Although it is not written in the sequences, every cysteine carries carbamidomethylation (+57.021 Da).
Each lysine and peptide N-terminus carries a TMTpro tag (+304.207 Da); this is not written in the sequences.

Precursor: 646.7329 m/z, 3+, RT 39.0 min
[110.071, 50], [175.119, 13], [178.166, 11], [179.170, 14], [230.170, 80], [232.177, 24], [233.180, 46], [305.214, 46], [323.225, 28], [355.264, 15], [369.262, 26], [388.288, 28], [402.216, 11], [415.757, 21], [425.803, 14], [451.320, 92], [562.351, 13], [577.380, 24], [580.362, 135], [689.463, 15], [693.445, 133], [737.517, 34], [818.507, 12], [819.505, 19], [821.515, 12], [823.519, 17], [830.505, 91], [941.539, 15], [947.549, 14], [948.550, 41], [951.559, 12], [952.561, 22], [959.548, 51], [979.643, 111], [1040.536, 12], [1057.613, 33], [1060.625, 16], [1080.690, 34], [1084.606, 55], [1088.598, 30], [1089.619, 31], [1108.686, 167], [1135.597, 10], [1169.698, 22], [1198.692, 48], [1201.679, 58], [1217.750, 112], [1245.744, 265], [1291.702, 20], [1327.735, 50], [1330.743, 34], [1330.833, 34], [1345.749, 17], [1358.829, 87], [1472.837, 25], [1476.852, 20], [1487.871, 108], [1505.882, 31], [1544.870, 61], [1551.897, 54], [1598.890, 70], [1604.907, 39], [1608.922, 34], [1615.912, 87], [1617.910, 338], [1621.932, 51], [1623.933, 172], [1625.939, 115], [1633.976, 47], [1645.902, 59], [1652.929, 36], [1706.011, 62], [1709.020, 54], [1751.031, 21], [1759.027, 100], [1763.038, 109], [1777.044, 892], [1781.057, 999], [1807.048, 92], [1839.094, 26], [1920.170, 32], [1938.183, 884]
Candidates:
1. KLEEHLEK - 99%
Chemical formula: C69[13C]21H151N15[15N]6O24; Monoisotopic mass: 1937.1767 Da; Precursor mass error: +0.1 ppm; Intensity explained: 37%; Cleavages seen: 7 of 7; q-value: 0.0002; Precursor neutral mass: 1937.177 Da; Order not shown by the fragments: none
Ions assigned: precursor (1938.183), b5 (1245.744), b4 (1108.686), y2 (580.362), y3 (693.445), a5 (1217.750), b3 (979.643), b7 (1487.871), y1 (451.320), y4 (830.505), b6 (1358.829), y7 (1201.679), y5 (959.548), imm H (110.071), intact tag (305.214), a6 (1330.833), a4 (1080.690), b1 (737.517), y6 (1088.598), b1++ (369.262), y4++ (415.757), y5-H2O (941.539), b2++ (425.803), y2-H2O (562.351)

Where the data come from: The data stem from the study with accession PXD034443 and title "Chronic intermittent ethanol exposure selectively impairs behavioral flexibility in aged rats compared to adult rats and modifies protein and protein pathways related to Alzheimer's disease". The sample derives from Rattus norvegicus. Recorded for this sample: material: hippocampus; time: aged (70 weeks old at start); tmt mix: ethanol gavage and water gavage rats; fraction: 4. Protein digestion was performed with trypsin. Tandem mass spectra were obtained on Q Exactive HF.